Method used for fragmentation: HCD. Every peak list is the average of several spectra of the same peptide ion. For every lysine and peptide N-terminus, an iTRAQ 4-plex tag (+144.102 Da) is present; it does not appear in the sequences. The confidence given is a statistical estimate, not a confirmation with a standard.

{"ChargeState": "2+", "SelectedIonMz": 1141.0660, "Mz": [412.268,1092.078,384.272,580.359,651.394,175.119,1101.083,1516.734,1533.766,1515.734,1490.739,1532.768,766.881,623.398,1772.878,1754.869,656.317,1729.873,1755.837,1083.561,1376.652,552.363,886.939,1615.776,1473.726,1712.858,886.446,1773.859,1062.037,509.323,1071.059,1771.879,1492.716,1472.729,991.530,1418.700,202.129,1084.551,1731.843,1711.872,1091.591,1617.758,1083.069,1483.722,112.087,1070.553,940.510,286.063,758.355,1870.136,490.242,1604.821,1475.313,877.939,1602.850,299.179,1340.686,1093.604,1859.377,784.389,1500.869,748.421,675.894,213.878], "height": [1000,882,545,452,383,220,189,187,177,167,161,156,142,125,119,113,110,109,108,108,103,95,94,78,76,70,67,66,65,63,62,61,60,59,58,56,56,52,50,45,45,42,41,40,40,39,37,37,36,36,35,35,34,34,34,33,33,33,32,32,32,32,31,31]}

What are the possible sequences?
* GPLPAAPPTAPERQPS[+79.9663]WER - 0.90
* GPLPAAPPT[+79.9663]APERQPSWER - 0.05
Too few site-determining ions to place the modification firmly.

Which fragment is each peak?
- y1, 175.119
- y3, 490.242
- b1, 202.129
- b2, 299.179
- b3, 412.268
- b4, 509.323
- b5, 580.359
- b6, 651.394
- y5-H3PO4, 656.317
- y6-H3PO4, 784.389
- y12-H2O²⁺, 758.355
- y13-H3PO4, 1532.768
- y13-H3PO4²⁺, 766.881
- y16-H3PO4, 1771.879
- y16-H3PO4²⁺, 886.446
- y18-H3PO4²⁺, 991.530
- b16-H2O, 1773.859
- a3, 384.272
- a5, 552.363
- a6, 623.398
- parent-H3PO4²⁺, 1092.078
- imm(R-NH3), 112.087
- y16-H3PO4²⁺ M+1, 886.939
- y13-H3PO4 M+1, 1533.766
- y16-H3PO4 M+1, 1772.878

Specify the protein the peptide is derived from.
Reticulon-4 (Rtn4, Q99P72), residues 90 to 108.

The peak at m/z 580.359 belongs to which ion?
Assignment for m/z 580.359: b5, i.e. the first 5 residues (GPLPA), charge 1+.